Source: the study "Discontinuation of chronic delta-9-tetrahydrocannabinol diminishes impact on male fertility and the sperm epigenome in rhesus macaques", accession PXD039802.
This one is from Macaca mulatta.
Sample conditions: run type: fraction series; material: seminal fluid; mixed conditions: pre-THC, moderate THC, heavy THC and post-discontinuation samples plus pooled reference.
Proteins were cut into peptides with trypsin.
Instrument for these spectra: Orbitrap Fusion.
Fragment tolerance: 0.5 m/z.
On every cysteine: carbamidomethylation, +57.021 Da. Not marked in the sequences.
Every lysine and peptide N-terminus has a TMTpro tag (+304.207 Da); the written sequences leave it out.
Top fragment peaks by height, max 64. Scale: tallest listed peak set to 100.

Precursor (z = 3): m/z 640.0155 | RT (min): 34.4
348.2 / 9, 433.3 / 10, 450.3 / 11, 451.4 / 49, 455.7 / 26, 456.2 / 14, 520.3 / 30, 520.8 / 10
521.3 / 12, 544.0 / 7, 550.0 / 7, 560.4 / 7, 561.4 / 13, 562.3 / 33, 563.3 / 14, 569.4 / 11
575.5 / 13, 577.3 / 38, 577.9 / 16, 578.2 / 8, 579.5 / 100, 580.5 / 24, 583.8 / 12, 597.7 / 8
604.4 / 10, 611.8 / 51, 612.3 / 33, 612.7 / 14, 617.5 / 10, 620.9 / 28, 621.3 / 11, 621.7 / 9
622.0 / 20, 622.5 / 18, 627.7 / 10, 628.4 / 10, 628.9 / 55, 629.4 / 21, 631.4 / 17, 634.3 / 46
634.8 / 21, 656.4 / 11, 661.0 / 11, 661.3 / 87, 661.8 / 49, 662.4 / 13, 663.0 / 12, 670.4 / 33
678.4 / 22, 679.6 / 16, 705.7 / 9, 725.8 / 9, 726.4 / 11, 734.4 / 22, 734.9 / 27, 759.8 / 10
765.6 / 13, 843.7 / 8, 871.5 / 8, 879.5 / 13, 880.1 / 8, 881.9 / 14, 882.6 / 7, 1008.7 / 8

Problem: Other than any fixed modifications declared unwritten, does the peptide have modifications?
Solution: No.

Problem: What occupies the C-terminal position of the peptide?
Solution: It is lysine (K).

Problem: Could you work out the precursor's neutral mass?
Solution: 1917.025 Da, found by subtracting 1.00728 from the m/z and multiplying the difference by 3.

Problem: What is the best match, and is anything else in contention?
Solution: QPNHEENSVQK
Reliability: 99%

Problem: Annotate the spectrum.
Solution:
  579.5 y2
  611.8 b8-H2O++
  451.4 y1
  634.3 precursor-H2O+++
  577.3 b7++
  670.4 b9++
  520.3 b6++
  620.9 b8++
  455.7 b5++
  580.5 y2 isotope
  734.4 b10++ or y10-H2O++
  678.4 y3
  879.5 y5
  765.6 y4
  569.4 y7++
  433.3 b1
  1008.7 y6
  560.4 y7-H2O++

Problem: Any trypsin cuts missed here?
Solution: It has none.